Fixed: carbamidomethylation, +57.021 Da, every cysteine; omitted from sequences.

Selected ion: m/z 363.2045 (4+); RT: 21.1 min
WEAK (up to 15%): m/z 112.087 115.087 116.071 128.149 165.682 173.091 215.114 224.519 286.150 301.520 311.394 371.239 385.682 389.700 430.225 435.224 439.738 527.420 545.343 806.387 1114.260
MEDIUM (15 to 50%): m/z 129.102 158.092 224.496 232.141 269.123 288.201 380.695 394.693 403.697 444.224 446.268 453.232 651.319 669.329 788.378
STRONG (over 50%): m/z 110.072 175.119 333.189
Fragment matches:
* 110.072 = immonium H
* 112.087 = immonium R-NH3
* 158.092 = y1-NH3
* 175.119 = y1
* 215.114 = y2-NH3
* 232.141 = y2
* 269.123 = b2-NH3
* 286.150 = b2
* 333.189 = y3
* 394.693 = b7-H2O^2
* 403.697 = b7^2
* 444.224 = b8-H2O^2
* 446.268 = y4
* 453.232 = b8^2
* 545.343 = y5
* 651.319 = b6-H2O
* 669.329 = b6
* 788.378 = b7-H2O
* 806.387 = b7
Suggested sequence: ERPGTQHVVITGR (high)
Molecular formula: C61H104N22O19
Matched intensity: 69%
Bond coverage: 8 of 12
Protein's organism: Streptomyces peucetius
Precursor neutral mass: 1448.789 Da

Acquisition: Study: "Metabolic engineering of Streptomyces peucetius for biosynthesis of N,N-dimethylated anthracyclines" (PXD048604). Sample: Streptomyces peucetius subsp. caesius. The protease here was trypsin. How were the spectra acquired? On Q Exactive HF, using HCD.